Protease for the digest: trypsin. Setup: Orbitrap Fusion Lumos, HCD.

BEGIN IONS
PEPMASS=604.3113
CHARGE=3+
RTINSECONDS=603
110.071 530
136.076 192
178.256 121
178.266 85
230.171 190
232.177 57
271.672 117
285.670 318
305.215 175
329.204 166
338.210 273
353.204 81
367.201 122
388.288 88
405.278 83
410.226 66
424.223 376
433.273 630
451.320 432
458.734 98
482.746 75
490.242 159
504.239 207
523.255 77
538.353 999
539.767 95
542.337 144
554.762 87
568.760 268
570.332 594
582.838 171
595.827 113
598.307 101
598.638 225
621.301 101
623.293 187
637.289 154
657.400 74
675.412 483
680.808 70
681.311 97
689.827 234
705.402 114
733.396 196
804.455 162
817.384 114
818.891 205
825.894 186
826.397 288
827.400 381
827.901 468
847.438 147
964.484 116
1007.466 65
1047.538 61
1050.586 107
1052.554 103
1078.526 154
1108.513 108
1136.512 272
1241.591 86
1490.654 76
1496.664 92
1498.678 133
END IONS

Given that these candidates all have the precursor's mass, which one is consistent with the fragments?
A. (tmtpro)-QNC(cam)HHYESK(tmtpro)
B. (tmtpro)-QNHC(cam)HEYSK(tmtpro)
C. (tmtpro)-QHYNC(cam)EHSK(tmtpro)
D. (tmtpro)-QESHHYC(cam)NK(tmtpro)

It's C: (tmtpro)-QHYNC(cam)EHSK(tmtpro).

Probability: 0.99
Marked peaks:
ion	m/z
imm H	110.071
imm Y	136.076
b2++	285.670
tag ion	305.215
y3-H2O++	329.204
y3++	338.210
b3++	367.201
a1	405.278
b4++	424.223
b1	433.273
y1	451.320
y5++	482.746
b5++	504.239
y2	538.353
y6++	539.767
a2	542.337
b6++	568.760
b2	570.332
precursor-H2O+++	598.307
precursor-NH3+++	598.638
y7++	621.301
b7++	637.289
y3-H2O	657.400
y3	675.412
b8++	680.808
y8-NH3++	681.311
y8++	689.827
a3	705.402
b3	733.396
y4	804.455
b4	847.438
y5	964.484
b5	1007.466
y6	1078.526
a6	1108.513
b6	1136.512
y7	1241.591